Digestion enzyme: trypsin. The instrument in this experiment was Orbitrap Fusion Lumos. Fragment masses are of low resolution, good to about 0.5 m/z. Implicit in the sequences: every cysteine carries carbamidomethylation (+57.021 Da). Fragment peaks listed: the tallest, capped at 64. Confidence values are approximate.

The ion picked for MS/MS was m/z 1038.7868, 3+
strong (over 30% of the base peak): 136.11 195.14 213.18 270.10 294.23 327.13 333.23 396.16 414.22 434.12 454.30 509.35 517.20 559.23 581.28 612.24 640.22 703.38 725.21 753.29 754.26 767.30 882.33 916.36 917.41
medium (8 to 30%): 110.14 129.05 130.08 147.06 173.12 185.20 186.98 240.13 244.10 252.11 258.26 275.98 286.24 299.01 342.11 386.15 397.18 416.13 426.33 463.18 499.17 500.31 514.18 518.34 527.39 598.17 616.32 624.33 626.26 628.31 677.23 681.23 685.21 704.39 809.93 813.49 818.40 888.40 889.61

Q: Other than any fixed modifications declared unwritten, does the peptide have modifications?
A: Yes. The peptide carries the following: oxidation on M24.

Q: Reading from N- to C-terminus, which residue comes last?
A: Lysine, i.e. K.

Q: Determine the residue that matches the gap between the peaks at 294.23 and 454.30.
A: gap=160.07; residue=cysteine (C) with carbamidomethylation; residue mass=160.03

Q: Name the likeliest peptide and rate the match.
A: HGVCWIYYPDGGSLVGEVNEDGEM[Oxidation]TGEK [0.99]

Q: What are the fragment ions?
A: y1 at 147.06, y3 at 333.23, y4 at 434.12, y5 at 581.28, y7 at 767.30, y8 at 882.33, y12 2+ at 677.23, b2 at 195.14, b3 at 294.23, b4 at 454.30, b5 at 640.22, b6 at 753.29, b7 at 916.36, b12 2+ at 703.38, y1-H2O at 129.05, y1-NH3 at 130.08, a7 at 888.40, Imm-H at 110.14, Imm-Y at 136.11, b6 isotope at 754.26

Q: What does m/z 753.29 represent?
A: m/z 753.29 is assigned as b6, that is, the first 6 residues (HGVCWI), charge 1+.